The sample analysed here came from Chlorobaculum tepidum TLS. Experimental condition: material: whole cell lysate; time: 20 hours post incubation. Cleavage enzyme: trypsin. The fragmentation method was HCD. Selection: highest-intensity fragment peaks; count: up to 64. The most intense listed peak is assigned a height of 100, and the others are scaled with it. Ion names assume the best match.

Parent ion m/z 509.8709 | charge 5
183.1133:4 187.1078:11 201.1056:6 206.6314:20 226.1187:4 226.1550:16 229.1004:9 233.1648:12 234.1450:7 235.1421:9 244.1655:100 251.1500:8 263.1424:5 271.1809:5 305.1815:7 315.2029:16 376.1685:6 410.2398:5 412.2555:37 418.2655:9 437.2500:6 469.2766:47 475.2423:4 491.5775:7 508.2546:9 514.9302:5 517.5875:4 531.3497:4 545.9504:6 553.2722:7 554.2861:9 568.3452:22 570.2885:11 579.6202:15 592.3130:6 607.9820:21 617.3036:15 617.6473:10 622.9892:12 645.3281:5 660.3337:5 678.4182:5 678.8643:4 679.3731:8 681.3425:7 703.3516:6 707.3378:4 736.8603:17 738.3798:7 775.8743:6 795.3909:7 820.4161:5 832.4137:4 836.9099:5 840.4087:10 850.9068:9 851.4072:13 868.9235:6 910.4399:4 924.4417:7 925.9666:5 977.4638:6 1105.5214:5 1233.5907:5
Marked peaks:
y2 244.1655
y5 469.2766
y4 412.2555
y6 568.3452
y4^2 206.6314
y3 315.2029
y2-18 226.1550
b14^3 579.6202
b2 187.1078
b7 840.4087
internal-PM 229.1004
y5^2 235.1421
internal-LH 251.1500
y7-17 679.3731
b11^2 681.3425
b13^2 795.3909
b9^2 553.2722
internal-PMF 376.1685
b8 977.4638
internal-PM-28 201.1056
b6 703.3516
b4 437.2500
b14^2 868.9235
b10 1233.5907
b9 1105.5214
internal-GPA 226.1187
Best candidate: SVLHHEHHQQKPMFLQVGPAPK (very strong)
Chemical formula: C115H177N35O29S | Precursor error: +0.4 ppm | Backbone bonds with an ion: 15 of 21 | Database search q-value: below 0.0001 | Protein match: Ferritin (ftn, Q8KBP5) | Location: 162-183 | Taxon: Chlorobaculum tepidum | Observed mass: 2544.318 Da | Residues the ladder does not order: S1-V2, L3-H4, H5-E6, P12-M13, L15-Q16, P21-K22